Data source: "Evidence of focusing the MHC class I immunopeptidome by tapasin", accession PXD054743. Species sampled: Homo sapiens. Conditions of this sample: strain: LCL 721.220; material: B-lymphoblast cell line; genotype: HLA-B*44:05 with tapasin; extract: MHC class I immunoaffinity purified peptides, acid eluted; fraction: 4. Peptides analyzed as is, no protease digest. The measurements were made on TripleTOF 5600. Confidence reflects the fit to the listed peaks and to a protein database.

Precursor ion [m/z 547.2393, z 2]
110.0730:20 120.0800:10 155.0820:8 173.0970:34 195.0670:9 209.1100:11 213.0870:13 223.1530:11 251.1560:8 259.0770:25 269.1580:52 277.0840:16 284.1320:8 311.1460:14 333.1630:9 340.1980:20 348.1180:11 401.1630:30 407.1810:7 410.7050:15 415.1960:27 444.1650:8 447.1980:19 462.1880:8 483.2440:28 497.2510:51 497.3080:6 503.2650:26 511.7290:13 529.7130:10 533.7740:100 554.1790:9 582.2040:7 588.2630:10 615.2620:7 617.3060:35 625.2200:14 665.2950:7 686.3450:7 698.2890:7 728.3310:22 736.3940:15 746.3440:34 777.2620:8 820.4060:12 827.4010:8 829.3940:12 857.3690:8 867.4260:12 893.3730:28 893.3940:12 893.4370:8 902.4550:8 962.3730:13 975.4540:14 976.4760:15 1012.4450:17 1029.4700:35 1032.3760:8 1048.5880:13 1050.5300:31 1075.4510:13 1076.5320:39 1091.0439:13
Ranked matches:
* AEM[+15.9949]ENYAHL (0.99)
Elemental formula: C46H68N12O17S; Cleavages seen: 7 of 8; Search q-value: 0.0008; From protein: Leucine-rich repeats and immunoglobulin-like domains protein 3 (LRIG3, Q6UXM1); Location: 544-552; Observed mass: 1092.464 Da; Residues whose order the peaks leave open: A1-E2
What each peak is: 269.1580 [y2] | 617.3060 [y5] | 746.3440 [y6] | 893.3730 [y7] | 415.1960 [y7-CH4SO++] | 503.2650 [y4] | 728.3310 [y6-H2O] | 340.1980 [y3] | 110.0730 [imm H] | 447.1980 [y7++] | 962.3730 [b8] | 348.1180 [b3]